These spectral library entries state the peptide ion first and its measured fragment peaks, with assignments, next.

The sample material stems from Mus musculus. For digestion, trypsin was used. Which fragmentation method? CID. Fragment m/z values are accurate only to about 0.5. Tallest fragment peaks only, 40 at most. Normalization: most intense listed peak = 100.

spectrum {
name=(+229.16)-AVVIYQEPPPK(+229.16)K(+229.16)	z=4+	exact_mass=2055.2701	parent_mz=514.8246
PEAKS
258.1 = 10
292.1 = 9
342.3 = 100
376.2 = 6 y1
385.5 = 6
388.3 = 26 b5++
416.0 = 49 y3++
421.1 = 14
422.1 = 9
428.0 = 17 y7+++
432.7 = 31
435.0 = 5
452.3 = 25 b6++
464.3 = 73 y4++
465.4 = 7
470.3 = 6
472.2 = 14
476.5 = 8
482.3 = 7 y8+++
487.1 = 20
493.7 = 8
497.2 = 9
499.1 = 9 b3
500.0 = 6
505.5 = 6
506.3 = 9
509.2 = 8
512.5 = 5
565.3 = 6 b8++
568.4 = 8 y6-H2O++
577.3 = 29 y6++
612.2 = 42 b4
613.2 = 13 b4 13C
679.1 = 15
680.0 = 5
775.3 = 21 b5
776.3 = 7 b5 13C
830.5 = 8 y3
1032.3 = 12 b7
1033.4 = 6 b7 13C
}
Probability correct: 0.99

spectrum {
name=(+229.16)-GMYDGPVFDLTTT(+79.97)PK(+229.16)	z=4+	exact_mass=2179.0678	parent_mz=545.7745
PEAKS
237.3 = 6
278.9 = 2
327.8 = 2
376.2 = 2 y1
377.2 = 3
378.3 = 3
416.8 = 2
425.8 = 2
452.4 = 2
461.1 = 1
466.3 = 4
470.7 = 8
473.3 = 5 y2
475.3 = 6 b7++
476.7 = 4
489.7 = 4
495.8 = 2
512.4 = 8
516.9 = 17
521.3 = 9 precursor-H3PO4++++
525.3 = 6
528.0 = 2
531.3 = 3
532.3 = 5
533.9 = 2
536.8 = 100
537.7 = 4
558.1 = 2
564.0 = 2
607.5 = 4
616.4 = 10 y8++
665.7 = 2
696.1 = 2 b4
705.1 = 4
714.4 = 4 y10++
753.1 = 3
754.2 = 2
755.3 = 3 y4
787.6 = 3
796.6 = 4
}
Probability correct: 0.95

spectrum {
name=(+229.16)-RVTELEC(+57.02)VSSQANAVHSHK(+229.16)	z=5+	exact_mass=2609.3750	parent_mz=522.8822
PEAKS
364.9 = 5
396.9 = 5
406.4 = 6
407.6 = 5
418.7 = 7
429.1 = 5
435.3 = 28
436.6 = 16 y10+++
453.9 = 12
458.3 = 15
459.8 = 5
465.6 = 10
479.3 = 7 b6++
487.6 = 6
496.4 = 5 y2-NH3
501.1 = 7
507.4 = 4
511.3 = 28 y7++
512.2 = 19
513.7 = 15
515.8 = 100
516.7 = 6
530.6 = 7
546.9 = 45 y8++
559.3 = 29 b7++
592.2 = 5
602.1 = 6
608.9 = 40 b8++
610.9 = 28 y9++
643.3 = 12 b9-H2O++
652.4 = 27 b9++
654.5 = 33 y10++
679.5 = 5
680.2 = 6
686.9 = 4
695.7 = 6
697.8 = 25 y11++
759.5 = 4
760.2 = 6
870.2 = 9
}
Probability correct: 0.99

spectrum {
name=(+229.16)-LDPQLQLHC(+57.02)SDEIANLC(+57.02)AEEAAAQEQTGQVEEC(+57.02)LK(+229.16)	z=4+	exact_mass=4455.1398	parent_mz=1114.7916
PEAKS
376.2 = 15 y1
647.1 = 10
649.2 = 14 y3
778.3 = 18 y4
833.6 = 14 b12++
889.7 = 17 b13++
890.5 = 29
907.3 = 44 y5
908.4 = 25 y5 13C
926.0 = 22
982.4 = 16 b15++
983.1 = 14
1006.4 = 18 y6
1007.5 = 14 y6 13C
1012.8 = 17
1039.5 = 81 b16++
1040.6 = 11
1083.5 = 13
1089.3 = 61
1090.7 = 10
1145.5 = 12 b18-H2O++
1154.9 = 11 b18++
1178.3 = 10 y29+++
1184.4 = 100
1191.5 = 18 y8
1192.5 = 14 y8 13C
1219.7 = 14
1270.7 = 21
1283.7 = 11 b20++
1319.6 = 21 b21++
1355.3 = 57
1361.5 = 17
1390.5 = 32 b23++
1391.4 = 23
1454.3 = 20 b24++
1455.1 = 14
1518.7 = 11
1519.5 = 22
1583.4 = 32
1776.2 = 12
}
Probability correct: 0.99

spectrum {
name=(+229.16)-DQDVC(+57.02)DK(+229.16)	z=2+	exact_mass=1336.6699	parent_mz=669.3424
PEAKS
230.2 = 12
345.2 = 19 b1
376.3 = 83 y1
431.0 = 8
463.1 = 5
473.2 = 10 b2
491.4 = 11 y2
562.3 = 11
588.2 = 86 b3
591.1 = 7
592.1 = 5
616.7 = 38
623.9 = 7
634.0 = 47
634.9 = 26
636.3 = 5
637.4 = 17
643.2 = 11
647.8 = 22
651.3 = 24 y3
652.2 = 10 y3 13C
660.5 = 59 precursor-H2O++
661.5 = 6
687.3 = 12 b4
750.3 = 75 y4
751.3 = 7 y4 13C
777.1 = 9
847.2 = 8 b5
865.3 = 18 y5
962.3 = 100 b6
963.4 = 8 b6 13C
980.1 = 8
993.3 = 17 y6
994.4 = 7 y6 13C
1108.5 = 13
1179.4 = 16
1180.4 = 17
1181.4 = 19
1182.4 = 24
1183.7 = 22
}
Probability correct: 0.99